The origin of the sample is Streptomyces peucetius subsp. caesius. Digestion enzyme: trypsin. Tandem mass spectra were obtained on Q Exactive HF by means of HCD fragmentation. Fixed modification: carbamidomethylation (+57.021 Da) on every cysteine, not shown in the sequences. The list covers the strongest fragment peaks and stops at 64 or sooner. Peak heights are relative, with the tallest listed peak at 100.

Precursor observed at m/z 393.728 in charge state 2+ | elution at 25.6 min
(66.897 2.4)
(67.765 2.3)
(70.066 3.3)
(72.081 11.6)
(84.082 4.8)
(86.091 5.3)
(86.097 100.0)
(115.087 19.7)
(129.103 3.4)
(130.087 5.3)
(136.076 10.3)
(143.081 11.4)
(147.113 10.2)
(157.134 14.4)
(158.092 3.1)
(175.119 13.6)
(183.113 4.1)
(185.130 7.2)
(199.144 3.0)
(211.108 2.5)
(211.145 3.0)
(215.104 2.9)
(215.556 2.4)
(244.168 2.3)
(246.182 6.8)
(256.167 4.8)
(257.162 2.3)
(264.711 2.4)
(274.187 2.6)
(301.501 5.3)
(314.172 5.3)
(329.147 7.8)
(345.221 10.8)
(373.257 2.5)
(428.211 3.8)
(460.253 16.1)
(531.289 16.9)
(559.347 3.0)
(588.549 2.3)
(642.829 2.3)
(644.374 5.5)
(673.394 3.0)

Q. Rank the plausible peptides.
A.
- AALADAVR 99%

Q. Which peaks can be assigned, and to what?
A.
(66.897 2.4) n/a
(67.765 2.3) n/a
(70.066 3.3) n/a
(72.081 11.6) imm(V)
(84.082 4.8) n/a
(86.091 5.3) n/a
(86.097 100.0) imm(L/I)
(115.087 19.7) a2
(129.103 3.4) n/a
(130.087 5.3) n/a
(136.076 10.3) n/a
(143.081 11.4) b2
(147.113 10.2) n/a
(157.134 14.4) internal AL-CO
(158.092 3.1) y1-NH3
(175.119 13.6) y1
(183.113 4.1) n/a
(185.130 7.2) internal AL
(199.144 3.0) n/a
(211.108 2.5) n/a
(211.145 3.0) n/a
(215.104 2.9) n/a
(215.556 2.4) n/a
(244.168 2.3) n/a
(246.182 6.8) n/a
(256.167 4.8) b3
(257.162 2.3) y2-NH3
(264.711 2.4) n/a
(274.187 2.6) y2
(301.501 5.3) n/a
(314.172 5.3) n/a
(329.147 7.8) n/a
(345.221 10.8) y3
(373.257 2.5) n/a
(428.211 3.8) n/a
(460.253 16.1) y4
(531.289 16.9) y5
(559.347 3.0) n/a
(588.549 2.3) n/a
(642.829 2.3) n/a
(644.374 5.5) y6
(673.394 3.0) n/a

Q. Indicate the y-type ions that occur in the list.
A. y1, y2, y3, y4, y5 and y6.

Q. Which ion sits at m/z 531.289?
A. What appears at m/z 531.289 is y5, namely the last 5 residues (ADAVR), charge 1+.